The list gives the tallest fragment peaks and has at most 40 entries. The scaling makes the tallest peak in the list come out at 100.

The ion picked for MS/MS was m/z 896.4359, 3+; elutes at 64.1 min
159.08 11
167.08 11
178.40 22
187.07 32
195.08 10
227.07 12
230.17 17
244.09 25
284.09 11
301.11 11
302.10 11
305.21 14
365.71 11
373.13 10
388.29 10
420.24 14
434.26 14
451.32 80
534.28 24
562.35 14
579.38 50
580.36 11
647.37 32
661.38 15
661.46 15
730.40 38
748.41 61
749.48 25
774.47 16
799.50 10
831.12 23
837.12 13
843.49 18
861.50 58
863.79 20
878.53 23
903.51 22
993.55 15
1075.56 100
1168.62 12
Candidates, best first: {"(+304.21)-ELGGLEGDPS(+79.97)PEEDEGIQK(+304.21)": "very high, 99%"}
Modifications: a TMTpro tag on the N-terminus, phosphorylation on S10 and a TMTpro tag on K19 | Elemental formula: C99[13C]14H182N23[15N]4O45P | From protein: Protein canopy homolog 3 (CNPY3, Q9BT09)
Peaks accounted for:
159.08: int. EG-CO
187.07: int. EG
284.09: int. EGD-H2O
302.10: int. EGD
305.21: whole tag
434.26: b1
451.32: y1
562.35: y2-NH3
579.38: y2
661.38: b4
749.48: y4
774.47: b5
861.50: y5-NH3
878.53: y5
903.51: b6
993.55: y6
1075.56: b8

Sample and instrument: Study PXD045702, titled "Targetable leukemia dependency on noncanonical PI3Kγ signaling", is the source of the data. Sampled organism(s): Homo sapiens. The enzyme used for digestion was trypsin. Recorded with HCD fragmentation (instrument: Orbitrap Fusion Lumos).